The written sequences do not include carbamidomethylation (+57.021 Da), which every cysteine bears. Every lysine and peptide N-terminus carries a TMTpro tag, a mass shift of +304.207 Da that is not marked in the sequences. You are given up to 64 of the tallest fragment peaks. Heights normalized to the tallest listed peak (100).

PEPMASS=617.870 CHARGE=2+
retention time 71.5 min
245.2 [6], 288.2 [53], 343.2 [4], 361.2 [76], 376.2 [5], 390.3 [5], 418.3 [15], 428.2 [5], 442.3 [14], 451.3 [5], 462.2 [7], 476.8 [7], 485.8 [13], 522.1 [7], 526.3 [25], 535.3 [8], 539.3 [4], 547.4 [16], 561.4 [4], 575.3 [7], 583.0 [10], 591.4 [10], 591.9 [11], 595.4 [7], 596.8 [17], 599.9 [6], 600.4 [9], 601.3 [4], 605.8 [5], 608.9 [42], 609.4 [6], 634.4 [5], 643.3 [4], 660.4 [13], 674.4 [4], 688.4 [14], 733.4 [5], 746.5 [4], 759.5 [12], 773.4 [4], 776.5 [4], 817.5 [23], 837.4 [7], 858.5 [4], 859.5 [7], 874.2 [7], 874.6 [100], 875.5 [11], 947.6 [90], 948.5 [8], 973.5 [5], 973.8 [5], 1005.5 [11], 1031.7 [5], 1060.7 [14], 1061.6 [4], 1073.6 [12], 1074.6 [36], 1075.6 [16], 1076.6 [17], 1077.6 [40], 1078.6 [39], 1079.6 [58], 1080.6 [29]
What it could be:
* IELVDVSR [99%]
Chemical formula: C48[13C]7H96N12[15N]2O17
Calculated monoisotopic mass: 1233.7253 Da
Share of listed intensity explained: 41%
Bonds covered: 7 of 7
Organism: Streptomyces formicae
Neutral mass: 1233.725 Da
Residues the ladder does not order: none
Explained peaks:
245.2 [6] <y2-NH3>, 288.2 [53] <y5++>, 343.2 [4] <y3-H2O>, 361.2 [76] <y3>, 376.2 [5] <unassigned>, 390.3 [5] <a1>, 418.3 [15] <b1>, 428.2 [5] <unassigned>, 442.3 [14] <unassigned>, 451.3 [5] <unassigned>, 462.2 [7] <unassigned>, 476.8 [7] <unassigned>, 485.8 [13] <unassigned>, 522.1 [7] <unassigned>, 526.3 [25] <unassigned>, 535.3 [8] <unassigned>, 539.3 [4] <unassigned>, 547.4 [16] <b2>, 561.4 [4] <unassigned>, 575.3 [7] <y5>, 583.0 [10] <unassigned>, 591.4 [10] <unassigned>, 591.9 [11] <unassigned>, 595.4 [7] <unassigned>, 596.8 [17] <unassigned>, 599.9 [6] <unassigned>, 600.4 [9] <unassigned>, 601.3 [4] <unassigned>, 605.8 [5] <unassigned>, 608.9 [42] <parent-H2O++>, 609.4 [6] <unassigned>, 634.4 [5] <unassigned>, 643.3 [4] <unassigned>, 660.4 [13] <b3>, 674.4 [4] <unassigned>, 688.4 [14] <y6>, 733.4 [5] <unassigned>, 746.5 [4] <unassigned>, 759.5 [12] <b4>, 773.4 [4] <unassigned>, 776.5 [4] <unassigned>, 817.5 [23] <y7>, 837.4 [7] <unassigned>, 858.5 [4] <unassigned>, 859.5 [7] <unassigned>, 874.2 [7] <unassigned>, 874.6 [100] <b5>, 875.5 [11] <b5 isotope>, 947.6 [90] <unassigned>, 948.5 [8] <unassigned>, 973.5 [5] <b6>, 973.8 [5] <unassigned>, 1005.5 [11] <unassigned>, 1031.7 [5] <unassigned>, 1060.7 [14] <b7>, 1061.6 [4] <b7 isotope>, 1073.6 [12] <unassigned>, 1074.6 [36] <unassigned>, 1075.6 [16] <unassigned>, 1076.6 [17] <unassigned>, 1077.6 [40] <unassigned>, 1078.6 [39] <unassigned>, 1079.6 [58] <unassigned>, 1080.6 [29] <unassigned>

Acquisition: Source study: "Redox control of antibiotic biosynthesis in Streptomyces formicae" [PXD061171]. The sample is from Streptomyces formicae. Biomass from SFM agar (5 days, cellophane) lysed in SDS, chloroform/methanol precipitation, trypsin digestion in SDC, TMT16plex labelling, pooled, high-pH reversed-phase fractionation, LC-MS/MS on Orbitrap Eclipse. Conditions of this sample: material: whole-cell biomass; medium: SFM agar; time: 5 days growth. Proteolysis was carried out with trypsin. Peptides were fragmented with CID and the spectra were recorded on Orbitrap Eclipse. MS2 resolution: low (0.5 m/z tolerance).